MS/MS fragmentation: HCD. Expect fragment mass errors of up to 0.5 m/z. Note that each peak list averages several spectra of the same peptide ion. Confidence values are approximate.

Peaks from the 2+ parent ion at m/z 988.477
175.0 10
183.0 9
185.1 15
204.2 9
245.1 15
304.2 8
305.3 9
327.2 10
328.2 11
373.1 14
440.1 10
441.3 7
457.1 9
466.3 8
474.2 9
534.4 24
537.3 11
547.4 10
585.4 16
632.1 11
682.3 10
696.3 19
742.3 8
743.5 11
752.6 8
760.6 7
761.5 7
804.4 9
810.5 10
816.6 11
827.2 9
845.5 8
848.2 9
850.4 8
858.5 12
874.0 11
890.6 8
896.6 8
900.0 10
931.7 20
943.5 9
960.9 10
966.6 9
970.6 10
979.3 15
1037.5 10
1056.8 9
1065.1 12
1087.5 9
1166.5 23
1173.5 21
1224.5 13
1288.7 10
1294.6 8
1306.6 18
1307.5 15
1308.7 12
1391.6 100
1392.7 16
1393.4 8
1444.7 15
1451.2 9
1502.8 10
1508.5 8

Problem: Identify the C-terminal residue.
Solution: K, that is, lysine.

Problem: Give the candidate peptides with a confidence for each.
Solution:
#1 IVDEQPGAEC[Methylthio]QLIGTATGK (confident, 99%)

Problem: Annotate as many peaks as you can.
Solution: [(1391.6, "y(14)"), (534.4, "y(6)"), (1166.5, "y(11)"), (696.3, "y(14)(2+)"), (1392.7, "y(14) M+1"), (585.4, "b(5)"), (185.1, "a(2)"), (979.3, "precursor-H2O(2+)"), (328.2, "b(3)"), (743.5, "y(8)-NH3"), (1502.8, "y(15)-NH3"), (682.3, "b(6)"), (1037.5, "y(10)"), (810.5, "b(8)"), (457.1, "b(4)"), (204.2, "y(2)"), (305.3, "y(3)"), (1294.6, "y(13)"), (742.3, "y(8)-H2O")]